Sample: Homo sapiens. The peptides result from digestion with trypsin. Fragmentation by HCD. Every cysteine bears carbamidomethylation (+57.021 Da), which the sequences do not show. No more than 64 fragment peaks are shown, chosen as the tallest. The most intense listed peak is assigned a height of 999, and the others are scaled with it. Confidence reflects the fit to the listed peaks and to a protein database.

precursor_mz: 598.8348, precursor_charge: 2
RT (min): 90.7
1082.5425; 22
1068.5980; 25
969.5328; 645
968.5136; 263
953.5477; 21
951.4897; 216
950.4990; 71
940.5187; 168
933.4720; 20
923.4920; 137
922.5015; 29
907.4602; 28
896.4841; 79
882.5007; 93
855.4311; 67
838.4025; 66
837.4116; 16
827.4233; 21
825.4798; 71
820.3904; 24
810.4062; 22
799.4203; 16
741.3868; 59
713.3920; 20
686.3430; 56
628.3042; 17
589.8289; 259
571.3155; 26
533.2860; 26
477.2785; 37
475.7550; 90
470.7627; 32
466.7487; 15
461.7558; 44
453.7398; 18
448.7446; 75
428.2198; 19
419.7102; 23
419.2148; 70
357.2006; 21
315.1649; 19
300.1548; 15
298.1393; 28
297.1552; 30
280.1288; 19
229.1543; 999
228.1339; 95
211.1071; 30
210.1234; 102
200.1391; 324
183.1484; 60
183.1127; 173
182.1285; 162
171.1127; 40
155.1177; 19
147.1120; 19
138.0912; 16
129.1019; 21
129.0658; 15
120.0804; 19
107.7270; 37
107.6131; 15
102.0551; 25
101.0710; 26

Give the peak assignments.
y(2) +PI 229.1543, y(7) 825.4798, y(8) +G 882.5007, y(9) +S 969.5328, y(10) +V 1068.5980, b(2) +QV 228.1339, b(3) +S 315.1649, b(8) 855.4311, b(8)++ 428.2198, b(9) +I 968.5136, b(10)++ +P 533.2860, b(2)-H2O 210.1234, b(2)-NH3 211.1071, b(3)-H2O 297.1552, b(3)-NH3 298.1393, b(8)-H2O 837.4116, b(8)-NH3 838.4025, b(8)-H2O++ 419.2148, b(9)-H2O 950.4990, b(9)-NH3 951.4897, b(9)-H2O++ 475.7550, a(1) 101.0710, a(2) 200.1391, a(9) 940.5187, prec-H2O++ 589.8289, immonium E 102.0551

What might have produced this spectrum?
QVSGPERTIPI, 99%

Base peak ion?
m/z 229.1543 = y(2); the last 2 residues (PI), charge 1+.

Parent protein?
Alpha-crystallin B chain (CRYAB, P02511), residues 151 to 161.